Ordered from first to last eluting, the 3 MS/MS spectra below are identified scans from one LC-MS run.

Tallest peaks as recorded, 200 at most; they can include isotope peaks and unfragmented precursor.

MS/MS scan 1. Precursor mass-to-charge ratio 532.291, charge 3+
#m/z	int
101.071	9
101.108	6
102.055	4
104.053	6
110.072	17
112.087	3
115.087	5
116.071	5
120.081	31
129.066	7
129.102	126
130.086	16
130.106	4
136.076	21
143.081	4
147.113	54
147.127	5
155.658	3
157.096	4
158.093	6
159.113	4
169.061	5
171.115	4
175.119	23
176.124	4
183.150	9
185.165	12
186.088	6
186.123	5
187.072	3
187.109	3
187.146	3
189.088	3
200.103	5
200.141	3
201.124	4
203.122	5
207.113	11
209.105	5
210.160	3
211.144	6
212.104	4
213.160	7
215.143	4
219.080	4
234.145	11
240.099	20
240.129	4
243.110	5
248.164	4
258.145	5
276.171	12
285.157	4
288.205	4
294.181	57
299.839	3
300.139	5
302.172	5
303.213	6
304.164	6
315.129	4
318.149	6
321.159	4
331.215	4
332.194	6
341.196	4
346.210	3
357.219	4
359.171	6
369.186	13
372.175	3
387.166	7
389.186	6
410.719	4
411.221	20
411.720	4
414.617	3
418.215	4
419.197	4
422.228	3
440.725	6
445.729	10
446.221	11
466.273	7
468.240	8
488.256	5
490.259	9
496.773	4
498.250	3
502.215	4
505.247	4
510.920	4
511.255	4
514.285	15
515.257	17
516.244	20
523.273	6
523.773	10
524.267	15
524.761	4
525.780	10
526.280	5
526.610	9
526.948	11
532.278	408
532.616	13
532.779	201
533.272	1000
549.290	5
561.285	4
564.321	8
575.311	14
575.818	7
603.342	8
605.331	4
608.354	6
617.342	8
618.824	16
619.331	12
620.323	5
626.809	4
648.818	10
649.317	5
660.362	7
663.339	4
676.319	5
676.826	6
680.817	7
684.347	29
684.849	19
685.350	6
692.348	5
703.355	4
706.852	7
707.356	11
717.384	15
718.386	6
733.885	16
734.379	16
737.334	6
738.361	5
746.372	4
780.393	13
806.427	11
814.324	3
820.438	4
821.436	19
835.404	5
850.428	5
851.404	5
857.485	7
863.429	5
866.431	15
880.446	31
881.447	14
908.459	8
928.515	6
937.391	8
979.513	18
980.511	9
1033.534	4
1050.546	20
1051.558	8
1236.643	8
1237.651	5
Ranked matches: {"KVMSVAVYNHYKR": 0.99}
Species: Cellulophaga lytica
Fragment matches: a(1) = 101.108, Imm-M = 104.053, Imm-H = 110.072, Imm-R-17 = 112.087, Imm-Y = 136.076, y(1)-17 = 158.093, y(1) = 175.119, y(1) 13C = 176.124, b(2)-18 = 210.160, b(2)-17 = 211.144, int. SVA = 258.145, int. VMS-18 = 300.139, y(4)^2 = 302.172, y(2) = 303.213, int. VMS = 318.149, a(3) = 331.215, b(3)-18 = 341.196, int. MSVA = 389.186, y(6)^2 = 440.725, y(3) = 466.273, b(9)-17^2 = 488.256, y(7)^2 = 490.259, b(9)^2 = 496.773, y(8)^2 = 525.780, y(8)^2 13C = 526.280, prec-17^3 = 526.610, prec-17^3 13C = 526.948, y(9)^2 = 575.311, y(4) = 603.342, y(10)^2 = 618.824, y(10)^2 13C = 619.331, y(11)^2 = 684.347, y(11)^2 13C = 684.849, y(11)^2 13C2 = 685.350, y(5) = 717.384, y(5) 13C = 718.386, y(12)^2 = 733.885, y(6)-17 = 863.429, y(6) = 880.446, y(6) 13C = 881.447, y(7) = 979.513, y(7) 13C = 980.511, y(8)-17 = 1033.534, y(8) = 1050.546, y(8) 13C = 1051.558, y(10) = 1236.643, y(10) 13C = 1237.651

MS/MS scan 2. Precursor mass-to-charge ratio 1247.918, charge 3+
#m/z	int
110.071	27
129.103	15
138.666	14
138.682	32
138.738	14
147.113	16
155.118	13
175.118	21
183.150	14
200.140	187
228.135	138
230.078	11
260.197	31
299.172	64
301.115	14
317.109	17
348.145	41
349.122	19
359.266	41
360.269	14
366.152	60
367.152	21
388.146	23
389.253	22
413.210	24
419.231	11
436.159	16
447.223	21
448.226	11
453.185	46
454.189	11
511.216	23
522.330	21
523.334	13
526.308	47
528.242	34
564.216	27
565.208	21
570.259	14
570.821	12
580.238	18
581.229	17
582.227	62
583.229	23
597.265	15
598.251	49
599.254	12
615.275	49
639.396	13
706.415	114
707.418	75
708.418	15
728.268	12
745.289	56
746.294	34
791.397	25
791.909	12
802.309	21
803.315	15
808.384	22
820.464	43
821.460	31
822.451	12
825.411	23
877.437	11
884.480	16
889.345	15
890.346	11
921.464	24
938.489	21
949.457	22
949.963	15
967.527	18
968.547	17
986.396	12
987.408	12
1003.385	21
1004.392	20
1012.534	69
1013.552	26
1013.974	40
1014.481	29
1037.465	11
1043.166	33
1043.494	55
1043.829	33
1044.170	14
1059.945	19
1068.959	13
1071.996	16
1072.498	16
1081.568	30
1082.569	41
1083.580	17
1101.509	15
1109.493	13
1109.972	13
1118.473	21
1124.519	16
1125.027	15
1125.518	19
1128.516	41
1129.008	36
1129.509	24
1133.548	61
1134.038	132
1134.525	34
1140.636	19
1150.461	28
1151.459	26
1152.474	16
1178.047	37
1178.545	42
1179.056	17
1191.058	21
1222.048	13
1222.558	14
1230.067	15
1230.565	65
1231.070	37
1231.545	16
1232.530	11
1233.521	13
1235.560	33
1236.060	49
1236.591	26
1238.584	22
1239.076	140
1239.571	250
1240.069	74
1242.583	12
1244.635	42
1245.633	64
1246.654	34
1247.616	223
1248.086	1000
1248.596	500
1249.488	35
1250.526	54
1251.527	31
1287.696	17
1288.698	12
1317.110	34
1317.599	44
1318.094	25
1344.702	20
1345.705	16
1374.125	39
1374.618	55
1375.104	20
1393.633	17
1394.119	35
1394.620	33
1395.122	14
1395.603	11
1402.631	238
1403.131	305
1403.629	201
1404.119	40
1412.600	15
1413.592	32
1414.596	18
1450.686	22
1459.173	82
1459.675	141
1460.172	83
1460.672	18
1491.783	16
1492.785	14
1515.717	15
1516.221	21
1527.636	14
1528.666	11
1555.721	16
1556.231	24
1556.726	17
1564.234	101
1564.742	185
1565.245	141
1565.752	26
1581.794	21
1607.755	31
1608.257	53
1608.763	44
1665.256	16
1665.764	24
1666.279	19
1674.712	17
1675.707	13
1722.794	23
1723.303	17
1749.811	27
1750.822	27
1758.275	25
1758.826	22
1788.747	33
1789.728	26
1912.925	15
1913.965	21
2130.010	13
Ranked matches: {"NIANDSPIIGNYDVNDEGSGDMYFKGANMIHTLR": 0.99}
Species: Cellulophaga lytica
Fragment matches: Imm-H = 110.071, y(1) = 175.118, a(2) = 200.140, b(2) = 228.135, int. ND = 230.078, b(3) = 299.172, int. AND = 301.115, int. NDS = 317.109, int. ANDS = 388.146, y(3) = 389.253, b(4) = 413.210, b(5)-17 = 511.216, y(4) = 526.308, b(5) = 528.242, y(10)^2 = 570.821, b(6)-18 = 597.265, b(6)-17 = 598.251, b(6)-17 13C = 599.254, b(6) = 615.275, y(5) = 639.396, y(13)^2 = 791.397, b(8)-17 = 808.384, b(8) = 825.411, y(15)^2 = 877.437, y(7) = 884.480, b(9)-17 = 921.464, b(9) = 938.489, y(17)^2 = 949.457, y(17)^2 13C = 949.963, y(9) = 1012.534, y(18)^2 = 1013.974, y(18)^2 13C = 1014.481, y(20)^2 = 1128.516, y(20)^2 13C = 1129.008, y(20)^2 13C2 = 1129.509, y(10) = 1140.636, y(21)^2 = 1178.047, y(21)^2 13C = 1178.545, y(21)^2 13C2 = 1179.056, y(22)^2 = 1235.560, y(22)^2 13C = 1236.060, y(11) = 1287.696, y(11) 13C = 1288.698, y(23)^2 = 1317.110, y(24)^2 = 1374.125, y(24)^2 13C = 1374.618, y(25)-18^2 = 1393.633, b(26)^2 = 1394.119, b(26)^2 13C = 1394.620, b(26)^2 13C2 = 1395.122, y(25)^2 = 1402.631, y(25)^2 13C = 1403.131, y(25)^2 13C2 = 1403.629, y(25)^2 13C3 = 1404.119, y(26)^2 = 1459.173, y(26)^2 13C = 1459.675, y(26)^2 13C2 = 1460.172, y(26)^2 13C3 = 1460.672, y(27)^2 = 1515.717, y(27)^2 13C = 1516.221, y(28)-17^2 = 1555.721, y(28)-17^2 13C = 1556.231, y(28)-17^2 13C2 = 1556.726, y(28)^2 = 1564.234, y(28)^2 13C = 1564.742, y(28)^2 13C2 = 1565.245, y(28)^2 13C3 = 1565.752, y(13) = 1581.794, y(29)^2 = 1607.755, y(29)^2 13C = 1608.257, y(29)^2 13C2 = 1608.763, y(30)^2 = 1665.256, y(30)^2 13C = 1665.764, y(30)^2 13C2 = 1666.279

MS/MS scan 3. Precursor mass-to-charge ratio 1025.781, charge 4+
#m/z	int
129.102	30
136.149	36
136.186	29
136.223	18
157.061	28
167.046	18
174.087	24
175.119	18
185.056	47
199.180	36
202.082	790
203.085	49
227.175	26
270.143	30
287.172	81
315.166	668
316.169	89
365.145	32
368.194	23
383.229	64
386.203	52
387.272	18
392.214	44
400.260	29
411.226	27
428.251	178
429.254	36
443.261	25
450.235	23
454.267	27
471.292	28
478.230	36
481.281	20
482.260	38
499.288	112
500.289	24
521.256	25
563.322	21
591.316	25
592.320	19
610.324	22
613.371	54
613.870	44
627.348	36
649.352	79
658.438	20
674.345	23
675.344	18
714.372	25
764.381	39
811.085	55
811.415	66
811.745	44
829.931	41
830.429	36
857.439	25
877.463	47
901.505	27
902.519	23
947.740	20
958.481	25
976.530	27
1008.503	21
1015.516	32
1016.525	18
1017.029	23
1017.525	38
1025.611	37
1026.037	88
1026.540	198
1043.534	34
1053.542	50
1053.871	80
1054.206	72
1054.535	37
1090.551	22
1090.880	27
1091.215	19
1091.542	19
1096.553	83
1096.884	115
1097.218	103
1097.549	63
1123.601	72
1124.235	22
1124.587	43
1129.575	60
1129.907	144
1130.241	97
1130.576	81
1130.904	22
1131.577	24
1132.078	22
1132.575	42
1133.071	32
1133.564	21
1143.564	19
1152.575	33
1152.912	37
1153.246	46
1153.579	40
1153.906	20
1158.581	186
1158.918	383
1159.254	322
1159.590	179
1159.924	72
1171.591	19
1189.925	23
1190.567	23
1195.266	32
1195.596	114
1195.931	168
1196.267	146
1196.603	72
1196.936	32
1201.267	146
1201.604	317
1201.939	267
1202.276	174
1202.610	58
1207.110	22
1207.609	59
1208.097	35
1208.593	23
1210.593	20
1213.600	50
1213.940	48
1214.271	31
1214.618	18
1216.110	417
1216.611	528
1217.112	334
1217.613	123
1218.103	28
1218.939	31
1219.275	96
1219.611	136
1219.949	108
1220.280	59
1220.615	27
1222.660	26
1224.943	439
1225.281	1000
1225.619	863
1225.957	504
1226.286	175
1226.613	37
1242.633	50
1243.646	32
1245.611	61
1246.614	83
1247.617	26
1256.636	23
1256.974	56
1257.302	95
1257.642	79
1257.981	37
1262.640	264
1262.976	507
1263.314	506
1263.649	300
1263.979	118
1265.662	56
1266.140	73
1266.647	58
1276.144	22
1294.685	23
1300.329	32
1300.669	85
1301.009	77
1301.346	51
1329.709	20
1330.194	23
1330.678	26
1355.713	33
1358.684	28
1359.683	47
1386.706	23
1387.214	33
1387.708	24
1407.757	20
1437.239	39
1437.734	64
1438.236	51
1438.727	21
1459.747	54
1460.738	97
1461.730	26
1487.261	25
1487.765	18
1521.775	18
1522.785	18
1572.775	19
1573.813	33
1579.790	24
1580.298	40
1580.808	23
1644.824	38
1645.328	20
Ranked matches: {"SNIIAQSVEGEVTNKVPASFLQEHNNAVFVLDKESASK": 0.99}
Species: Cellulophaga lytica
Fragment matches: y(1)-18 = 129.102, a(2) = 174.087, b(2)-17 = 185.056, int. II-28 = 199.180, b(2) = 202.082, b(2) 13C = 203.085, int. II = 227.175, a(3) = 287.172, b(3) = 315.166, b(3) 13C = 316.169, int. AQSV = 386.203, y(4) = 392.214, b(4)-17 = 411.226, b(4) = 428.251, b(4) 13C = 429.254, int. VTNK = 443.261, a(5) = 471.292, b(5)-18 = 481.281, b(5)-17 = 482.260, b(5) = 499.288, b(5) 13C = 500.289, y(5) = 521.256, b(6)-17 = 610.324, b(6) = 627.348, y(6) = 649.352, b(7) = 714.372, y(7) = 764.381, y(22)^3 = 811.085, y(22)^3 13C = 811.415, y(22)^3 13C2 = 811.745, y(15)^2 = 829.931, y(15)^2 13C = 830.429, y(8) = 877.463, y(17)^2 = 958.481, y(9) = 976.530, y(29)^3 = 1053.542, y(29)^3 13C = 1053.871, y(29)^3 13C2 = 1054.206, y(29)^3 13C3 = 1054.535, y(30)^3 = 1096.553, y(30)^3 13C = 1096.884, y(30)^3 13C2 = 1097.218, y(30)^3 13C3 = 1097.549, y(10) = 1123.601, y(31)^3 = 1129.575, y(31)^3 13C = 1129.907, y(31)^3 13C2 = 1130.241, y(31)^3 13C3 = 1130.576, y(32)^3 = 1158.581, y(32)^3 13C = 1158.918, y(32)^3 13C2 = 1159.254, y(32)^3 13C3 = 1159.590, y(33)^3 = 1201.267, y(33)^3 13C = 1201.604, y(33)^3 13C2 = 1201.939, y(33)^3 13C3 = 1202.276, y(22)-18^2 = 1207.110, y(22)-17^2 = 1207.609, b(12)-17 = 1210.593, y(22)^2 = 1216.110, y(22)^2 13C = 1216.611, y(22)^2 13C2 = 1217.112, y(22)^2 13C3 = 1217.613, y(11) = 1222.660, y(34)^3 = 1224.943, y(34)^3 13C = 1225.281, y(34)^3 13C2 = 1225.619, y(34)^3 13C3 = 1225.957, y(23)-18^2 = 1256.636, y(35)^3 = 1262.640, y(35)^3 13C = 1262.976, y(35)^3 13C2 = 1263.314, y(35)^3 13C3 = 1263.649, y(23)^2 = 1265.662, y(36)^3 = 1300.329, y(36)^3 13C = 1300.669, y(36)^3 13C2 = 1301.009, y(36)^3 13C3 = 1301.346, y(24)^2 = 1329.709, y(25)^2 = 1386.706, y(25)^2 13C = 1387.214, y(25)^2 13C2 = 1387.708, y(13) = 1407.757, y(26)^2 = 1437.239, y(26)^2 13C = 1437.734, y(26)^2 13C2 = 1438.236, y(26)^2 13C3 = 1438.727, y(14) = 1521.775, y(14) 13C = 1522.785, y(29)^2 = 1579.790, y(29)^2 13C = 1580.298, y(29)^2 13C2 = 1580.808

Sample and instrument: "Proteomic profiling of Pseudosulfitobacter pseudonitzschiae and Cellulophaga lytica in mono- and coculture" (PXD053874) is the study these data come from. Species listed for the study: Cellulophaga lytica and Pseudosulfitobacter pseudonitzschiae. The sample: material: cells from agar colonies; medium: RMAR agar (1.2% agar). The sample was digested using trypsin. Note that the data were acquired on Orbitrap Exploris 480 with HCD fragmentation.